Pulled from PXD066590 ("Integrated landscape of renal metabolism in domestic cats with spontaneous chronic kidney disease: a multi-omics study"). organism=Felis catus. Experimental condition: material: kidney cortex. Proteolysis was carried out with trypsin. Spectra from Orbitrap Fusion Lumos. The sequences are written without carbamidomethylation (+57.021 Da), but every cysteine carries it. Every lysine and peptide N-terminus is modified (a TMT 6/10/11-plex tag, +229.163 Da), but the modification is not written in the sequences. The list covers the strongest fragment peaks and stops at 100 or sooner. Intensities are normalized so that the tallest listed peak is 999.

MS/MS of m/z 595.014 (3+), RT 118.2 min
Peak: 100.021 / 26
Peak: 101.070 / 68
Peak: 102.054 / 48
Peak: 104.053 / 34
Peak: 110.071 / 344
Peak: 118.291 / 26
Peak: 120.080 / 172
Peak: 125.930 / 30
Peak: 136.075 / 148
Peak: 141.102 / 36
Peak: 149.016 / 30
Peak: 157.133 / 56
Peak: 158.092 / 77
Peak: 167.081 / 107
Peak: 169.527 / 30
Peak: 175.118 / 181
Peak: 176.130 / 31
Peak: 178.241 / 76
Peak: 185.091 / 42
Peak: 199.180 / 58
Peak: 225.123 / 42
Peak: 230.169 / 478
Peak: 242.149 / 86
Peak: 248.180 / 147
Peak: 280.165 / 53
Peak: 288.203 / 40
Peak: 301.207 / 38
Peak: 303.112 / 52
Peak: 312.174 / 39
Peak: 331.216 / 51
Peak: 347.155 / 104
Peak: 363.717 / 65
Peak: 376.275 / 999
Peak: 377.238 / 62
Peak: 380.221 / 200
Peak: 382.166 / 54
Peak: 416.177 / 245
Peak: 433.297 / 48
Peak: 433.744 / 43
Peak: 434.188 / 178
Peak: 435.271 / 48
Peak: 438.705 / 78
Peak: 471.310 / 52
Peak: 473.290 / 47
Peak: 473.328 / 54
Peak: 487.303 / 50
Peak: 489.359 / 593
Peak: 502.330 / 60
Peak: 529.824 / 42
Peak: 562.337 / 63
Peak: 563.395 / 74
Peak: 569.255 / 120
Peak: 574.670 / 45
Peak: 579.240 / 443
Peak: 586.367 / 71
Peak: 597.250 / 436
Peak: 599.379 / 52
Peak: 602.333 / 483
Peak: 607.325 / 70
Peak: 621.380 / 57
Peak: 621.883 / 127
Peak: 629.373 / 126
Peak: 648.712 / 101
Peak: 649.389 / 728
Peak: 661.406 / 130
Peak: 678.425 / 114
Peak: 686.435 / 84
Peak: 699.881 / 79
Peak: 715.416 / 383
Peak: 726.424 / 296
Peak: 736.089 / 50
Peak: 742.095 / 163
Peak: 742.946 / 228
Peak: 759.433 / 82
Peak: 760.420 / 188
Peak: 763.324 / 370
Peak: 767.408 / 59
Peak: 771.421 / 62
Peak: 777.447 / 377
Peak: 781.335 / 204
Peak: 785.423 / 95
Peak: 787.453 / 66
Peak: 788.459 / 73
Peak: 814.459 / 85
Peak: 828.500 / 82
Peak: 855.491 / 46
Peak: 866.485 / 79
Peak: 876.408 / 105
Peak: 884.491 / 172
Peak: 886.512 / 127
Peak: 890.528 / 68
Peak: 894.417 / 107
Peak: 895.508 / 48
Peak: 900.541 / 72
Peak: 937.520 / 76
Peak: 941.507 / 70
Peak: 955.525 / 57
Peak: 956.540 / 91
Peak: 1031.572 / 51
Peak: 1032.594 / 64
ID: TAAEILAGTPAAAQLR
Conf.: near certain, 99%
Chemical formula: C75[13C]4H136N21[15N]O24
Calculated mass: 1782.0202 Da
Matched intensity: 22%
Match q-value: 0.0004
Protein match: Band 7 domain-containing protein (NPHS2, A0ABI7WGR5)
Protein's organism: Felis catus
Explained peaks:
602.33  b4
230.17  intact tag
715.42  b5
726.42  y7
175.12  y1
884.49  y9
629.37  y6
828.50  b6
866.49  y9-H2O
158.09  y1-NH3
937.52  y10-H2O
101.07  imm(Q)
363.72  y7^2
955.53  y10
331.22  b1
487.30  y4
102.05  imm(E)
473.29  b3
433.74  y9-H2O^2
288.20  y2